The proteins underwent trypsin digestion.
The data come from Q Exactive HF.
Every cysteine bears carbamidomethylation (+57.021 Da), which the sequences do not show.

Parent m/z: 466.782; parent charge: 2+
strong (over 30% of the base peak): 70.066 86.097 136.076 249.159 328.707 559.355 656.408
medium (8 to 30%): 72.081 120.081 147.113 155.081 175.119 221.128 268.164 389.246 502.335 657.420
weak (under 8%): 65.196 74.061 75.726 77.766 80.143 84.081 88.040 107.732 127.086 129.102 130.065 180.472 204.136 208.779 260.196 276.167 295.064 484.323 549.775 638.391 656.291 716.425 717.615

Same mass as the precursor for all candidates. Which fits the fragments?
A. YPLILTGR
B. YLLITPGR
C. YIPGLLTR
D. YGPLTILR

Answer: C

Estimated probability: 0.99
Matched peaks: imm. P = 70.066, imm. T = 74.061, imm. L/I = 86.097, int PG-CO = 127.086, imm. Y = 136.076, int PG = 155.081, y1 = 175.119, a2 = 249.159, int IPG = 268.164, y2 = 276.167, y6 2+ = 328.707, y3 = 389.246, y4-H2O = 484.323, y4 = 502.335, y5 = 559.355, y6 = 656.408